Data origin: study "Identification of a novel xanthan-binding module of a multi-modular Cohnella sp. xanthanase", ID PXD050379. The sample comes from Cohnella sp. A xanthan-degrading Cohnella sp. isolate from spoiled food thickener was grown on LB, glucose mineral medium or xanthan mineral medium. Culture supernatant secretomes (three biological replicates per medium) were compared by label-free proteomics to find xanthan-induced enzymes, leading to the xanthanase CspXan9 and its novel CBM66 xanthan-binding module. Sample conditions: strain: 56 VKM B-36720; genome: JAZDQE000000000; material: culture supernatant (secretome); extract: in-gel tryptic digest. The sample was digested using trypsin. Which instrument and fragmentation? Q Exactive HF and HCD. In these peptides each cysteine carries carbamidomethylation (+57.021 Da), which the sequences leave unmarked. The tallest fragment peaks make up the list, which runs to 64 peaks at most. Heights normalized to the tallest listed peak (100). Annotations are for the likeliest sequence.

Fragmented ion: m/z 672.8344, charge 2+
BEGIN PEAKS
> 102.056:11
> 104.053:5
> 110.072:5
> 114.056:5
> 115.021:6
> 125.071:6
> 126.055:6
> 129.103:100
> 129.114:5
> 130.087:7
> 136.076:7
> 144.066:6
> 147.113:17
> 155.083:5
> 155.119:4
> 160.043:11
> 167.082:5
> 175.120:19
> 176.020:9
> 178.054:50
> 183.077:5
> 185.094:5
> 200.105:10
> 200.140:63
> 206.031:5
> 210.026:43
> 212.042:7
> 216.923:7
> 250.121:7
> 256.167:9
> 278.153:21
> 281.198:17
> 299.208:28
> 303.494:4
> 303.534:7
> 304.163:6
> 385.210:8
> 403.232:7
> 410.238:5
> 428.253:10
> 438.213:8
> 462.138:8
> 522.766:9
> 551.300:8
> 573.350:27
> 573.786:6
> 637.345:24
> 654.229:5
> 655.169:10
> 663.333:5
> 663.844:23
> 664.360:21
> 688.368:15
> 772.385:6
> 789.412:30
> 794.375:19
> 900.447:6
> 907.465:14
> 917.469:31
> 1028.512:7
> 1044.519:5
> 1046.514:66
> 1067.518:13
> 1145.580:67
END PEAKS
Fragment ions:
  147.11 y1 +K
  278.15 y2 +M
  794.38 y8
  907.47 y9 +L
  1044.52 y10 +H
  522.77 y10 2+
  1145.58 y11 +T
  200.11 b2 +AQ
  438.21 b4 +TH
  551.30 b5 +L
  1067.52 b11
  129.10 y1-H2O
  130.09 y1-NH3
  183.08 b2-NH3
  663.84 p-H2O 2+
  104.05 imm. M
  110.07 imm. H
Match: AQTHLTSAAADMK [99%]
Mods: none; Monoisotopic mass: 1343.6503 Da; Precursor mass error: +2.9 ppm; Bond coverage: 6 of 12; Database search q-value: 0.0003; Source protein: Sugar ABC transporter substrate-binding protein (chvE, A0ABT6TLF7); Residues: 233-245; Precursor neutral mass: 1343.654 Da; Stretches of unproven order: A1-Q2, T6-D11